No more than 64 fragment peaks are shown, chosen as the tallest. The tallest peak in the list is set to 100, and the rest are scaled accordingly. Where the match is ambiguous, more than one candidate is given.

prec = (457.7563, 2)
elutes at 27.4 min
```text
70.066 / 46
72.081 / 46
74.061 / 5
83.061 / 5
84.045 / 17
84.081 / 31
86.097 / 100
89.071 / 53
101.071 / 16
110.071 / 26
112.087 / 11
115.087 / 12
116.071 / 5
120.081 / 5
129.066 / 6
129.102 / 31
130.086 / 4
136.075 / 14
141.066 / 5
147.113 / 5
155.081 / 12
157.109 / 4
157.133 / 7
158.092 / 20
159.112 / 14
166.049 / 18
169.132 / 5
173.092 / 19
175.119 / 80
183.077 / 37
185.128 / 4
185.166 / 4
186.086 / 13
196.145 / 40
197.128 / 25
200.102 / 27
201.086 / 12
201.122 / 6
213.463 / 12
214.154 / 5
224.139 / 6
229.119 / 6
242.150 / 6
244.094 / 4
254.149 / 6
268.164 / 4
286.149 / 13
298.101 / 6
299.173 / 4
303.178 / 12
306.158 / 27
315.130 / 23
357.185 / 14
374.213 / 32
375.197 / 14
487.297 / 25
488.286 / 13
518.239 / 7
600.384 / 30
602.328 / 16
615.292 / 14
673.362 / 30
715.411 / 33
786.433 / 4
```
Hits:
- QLANLAER: 99%
Precursor error: -0.1 ppm
Explained intensity: 32%
Bond coverage: 5 of 7
Residues the ladder does not order: Q1-L2, A6-E7
Peak identities: 86.10 Imm-L/I, 175.12 y1, 673.36 y6, 158.09 y1-NH3, 84.05 Imm-E-H2O, 101.07 a1, 602.33 y5, 375.20 y3, 357.19 y3-H2O, 488.29 y4, 286.15 y2-H2O, 112.09 Imm-R-NH3, 224.14 b2-H2O, 242.15 b2, 214.15 a2, 157.11 y1-H2O, 299.17 internal-LAN

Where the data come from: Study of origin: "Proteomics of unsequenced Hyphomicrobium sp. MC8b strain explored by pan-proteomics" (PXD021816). The sample originates from Hyphomicrobium sp. MC8b. The sample: strain: MC8b; material: cells; medium: mineral minimal medium; time: exponential phase; genome: PRJEB40967. The peptides result from digestion with trypsin. The measurements were made on Q Exactive HF.